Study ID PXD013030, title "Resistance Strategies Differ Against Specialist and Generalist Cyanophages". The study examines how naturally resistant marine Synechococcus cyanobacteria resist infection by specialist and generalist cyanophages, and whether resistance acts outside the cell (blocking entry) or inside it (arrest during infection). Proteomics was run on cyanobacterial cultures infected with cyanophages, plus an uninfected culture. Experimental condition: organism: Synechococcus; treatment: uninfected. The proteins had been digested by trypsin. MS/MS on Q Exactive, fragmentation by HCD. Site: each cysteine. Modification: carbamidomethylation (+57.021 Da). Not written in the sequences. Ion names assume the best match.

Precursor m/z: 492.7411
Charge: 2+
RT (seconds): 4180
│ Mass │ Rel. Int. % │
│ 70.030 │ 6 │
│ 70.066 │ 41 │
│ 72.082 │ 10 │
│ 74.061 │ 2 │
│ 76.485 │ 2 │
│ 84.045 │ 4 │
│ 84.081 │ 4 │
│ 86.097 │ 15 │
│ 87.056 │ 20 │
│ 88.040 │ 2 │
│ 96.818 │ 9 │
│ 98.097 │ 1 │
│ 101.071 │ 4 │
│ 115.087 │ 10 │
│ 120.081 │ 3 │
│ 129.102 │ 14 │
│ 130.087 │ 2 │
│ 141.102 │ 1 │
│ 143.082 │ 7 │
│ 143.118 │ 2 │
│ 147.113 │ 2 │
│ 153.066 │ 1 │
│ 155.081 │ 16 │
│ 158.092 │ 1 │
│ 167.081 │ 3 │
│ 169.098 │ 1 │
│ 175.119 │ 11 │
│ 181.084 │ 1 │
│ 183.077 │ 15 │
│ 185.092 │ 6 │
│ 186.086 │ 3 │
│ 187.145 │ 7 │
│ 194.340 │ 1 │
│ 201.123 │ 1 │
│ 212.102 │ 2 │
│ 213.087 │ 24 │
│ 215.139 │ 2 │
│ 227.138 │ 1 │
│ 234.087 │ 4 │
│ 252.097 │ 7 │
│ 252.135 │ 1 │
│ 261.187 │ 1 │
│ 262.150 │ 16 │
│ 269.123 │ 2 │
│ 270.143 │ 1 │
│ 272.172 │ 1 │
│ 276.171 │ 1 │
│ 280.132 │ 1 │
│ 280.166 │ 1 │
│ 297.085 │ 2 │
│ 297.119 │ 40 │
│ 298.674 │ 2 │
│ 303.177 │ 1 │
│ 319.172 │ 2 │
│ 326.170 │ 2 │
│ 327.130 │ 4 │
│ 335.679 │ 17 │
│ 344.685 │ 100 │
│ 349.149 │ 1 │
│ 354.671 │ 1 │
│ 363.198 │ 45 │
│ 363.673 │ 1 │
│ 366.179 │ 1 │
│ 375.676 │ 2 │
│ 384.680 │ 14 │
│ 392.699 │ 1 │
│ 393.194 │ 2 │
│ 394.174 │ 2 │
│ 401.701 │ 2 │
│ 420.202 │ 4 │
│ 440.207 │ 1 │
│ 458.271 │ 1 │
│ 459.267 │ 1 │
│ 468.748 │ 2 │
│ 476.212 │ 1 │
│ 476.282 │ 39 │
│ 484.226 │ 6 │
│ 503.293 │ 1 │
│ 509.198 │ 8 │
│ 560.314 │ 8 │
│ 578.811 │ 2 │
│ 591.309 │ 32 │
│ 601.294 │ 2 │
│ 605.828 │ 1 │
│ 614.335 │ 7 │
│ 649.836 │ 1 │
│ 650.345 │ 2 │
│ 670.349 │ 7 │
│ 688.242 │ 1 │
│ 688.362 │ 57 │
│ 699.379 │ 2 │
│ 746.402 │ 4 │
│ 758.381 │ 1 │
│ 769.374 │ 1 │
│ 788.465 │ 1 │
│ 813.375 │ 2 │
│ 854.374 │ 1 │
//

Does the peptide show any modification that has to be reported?
Modified: yes (cyclisation to pyroglutamate on the N-terminus).

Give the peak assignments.
175.119 → y1 +R
262.150 → y2 +S
363.198 → y3 +T
476.282 → y4 +L
591.309 → y5 +D
688.362 → y6 +P
344.685 → y6++
401.701 → y7++ +N
183.077 → b2 +[-17.0265]-QA
297.119 → b3 +N
394.174 → b4 +P
509.198 → b5 +D
158.092 → y1-NH3
458.271 → y4-H2O
670.349 → y6-H2O
335.679 → y6-H2O++
392.699 → y7-H2O++
393.194 → y7-NH3++
84.045 → a1
155.081 → a2
269.123 → a3
366.179 → a4
484.226 → precursor-NH3++
185.092 → internal PD-CO
186.086 → internal AN
187.145 → internal LT-CO
212.102 → internal NP
213.087 → internal PD
215.139 → internal LT
326.170 → internal PDL
327.130 → internal NPD
70.066 → immonium P
74.061 → immonium T
86.097 → immonium L/I
87.056 → immonium N
88.040 → immonium D
101.071 → immonium Q

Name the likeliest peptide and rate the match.
- [-17.0265]-QANPDLTSR (prob. 99%)

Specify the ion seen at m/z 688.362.
The ion observed at m/z 688.362 is y6. It represents the last 6 residues (PDLTSR), charge 1+.

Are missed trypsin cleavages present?
No missed sites.